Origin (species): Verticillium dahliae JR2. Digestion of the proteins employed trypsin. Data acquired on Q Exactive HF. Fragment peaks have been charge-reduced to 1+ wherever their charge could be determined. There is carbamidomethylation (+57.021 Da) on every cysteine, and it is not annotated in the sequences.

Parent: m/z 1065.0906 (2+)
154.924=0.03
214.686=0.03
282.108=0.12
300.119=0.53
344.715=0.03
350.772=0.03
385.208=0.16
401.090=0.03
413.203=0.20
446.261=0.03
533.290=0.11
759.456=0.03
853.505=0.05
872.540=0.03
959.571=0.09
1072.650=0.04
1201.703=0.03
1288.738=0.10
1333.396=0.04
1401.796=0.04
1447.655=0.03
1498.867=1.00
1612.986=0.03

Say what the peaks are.
m/z 446.261: y4
m/z 533.290: y5
m/z 759.456: y7
m/z 872.540: y8
m/z 959.571: y9
m/z 1072.650: y10
m/z 1201.703: y11
m/z 1288.738: y12
m/z 1401.796: y13
m/z 1498.867: y14
m/z 282.108: internal-PSD-H2O
m/z 300.119: internal-PSD
m/z 413.203: internal-PSDL

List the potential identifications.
{"FAPSDLPLSELSLLLSGEIK": "very strong, 99%"}

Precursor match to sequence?
The deviation from the calculated m/z of 1065.0906 is 0.0 ppm.

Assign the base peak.
The m/z 1498.867 peak is y14, meaning the last 14 residues (PLSELSLLLSGEIK), charge 1+.